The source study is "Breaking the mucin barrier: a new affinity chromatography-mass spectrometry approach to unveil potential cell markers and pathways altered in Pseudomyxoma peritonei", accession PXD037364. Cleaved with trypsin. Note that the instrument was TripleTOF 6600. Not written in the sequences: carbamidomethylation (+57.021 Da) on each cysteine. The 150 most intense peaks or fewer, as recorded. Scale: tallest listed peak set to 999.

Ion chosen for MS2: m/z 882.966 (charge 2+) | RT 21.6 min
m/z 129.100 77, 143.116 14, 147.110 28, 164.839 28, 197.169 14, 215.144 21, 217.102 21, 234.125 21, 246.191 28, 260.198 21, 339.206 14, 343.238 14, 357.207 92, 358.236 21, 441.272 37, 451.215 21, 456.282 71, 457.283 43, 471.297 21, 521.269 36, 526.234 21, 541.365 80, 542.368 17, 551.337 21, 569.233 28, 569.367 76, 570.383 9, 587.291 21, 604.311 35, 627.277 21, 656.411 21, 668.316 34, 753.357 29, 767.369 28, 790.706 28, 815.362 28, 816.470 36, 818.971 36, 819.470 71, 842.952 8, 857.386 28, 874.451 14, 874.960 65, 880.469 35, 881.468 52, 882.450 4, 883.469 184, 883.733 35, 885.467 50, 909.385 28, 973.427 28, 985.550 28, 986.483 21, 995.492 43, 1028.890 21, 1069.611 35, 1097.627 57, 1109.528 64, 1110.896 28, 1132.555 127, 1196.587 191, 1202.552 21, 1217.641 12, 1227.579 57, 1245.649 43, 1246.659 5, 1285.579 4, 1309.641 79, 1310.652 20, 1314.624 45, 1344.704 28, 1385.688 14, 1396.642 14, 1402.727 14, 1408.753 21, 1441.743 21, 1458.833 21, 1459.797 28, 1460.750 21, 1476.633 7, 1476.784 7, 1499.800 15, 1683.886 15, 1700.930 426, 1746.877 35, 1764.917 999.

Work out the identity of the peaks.
147.110: y1 +K, 260.198: y2 +L, 521.269: y4 +NM[Oxidation], 668.316: y5 +M[Oxidation], 767.369: y6 +V, 880.469: y7 +L, 995.492: y8 +D, 1109.528: y9 +N, 1196.587: y10 +S, 1309.641: y11 +L, 357.207: b3 +KLD, 456.282: b4 +V, 569.367: b5 +L, 885.467: b8 +SND, 1097.627: b10 +LV, 753.357: b13(2+) +M[Oxidation]NM[Oxidation], 604.311: y5-CH4SO, 816.470: y7-CH4SO, 1245.649: y11-CH4SO, 339.206: b3-H2O, 1441.743: b13-CH4SO, 874.451: parent-NH3(2+), 1764.917: parent, 441.272: internal-LDVL, 457.283: b4 M+1, 1246.659: y11-CH4SO M+1, 1310.652: y11 M+1

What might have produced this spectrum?
KLDVLSNDLVM[Oxidation]NM[Oxidation]LK (99%)

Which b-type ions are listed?
b3, b4, b5, b8, b10 and b13.

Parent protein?
Fructose-1,6-bisphosphatase 1 (FBP1, P09467, Homo sapiens), residues 73 to 87.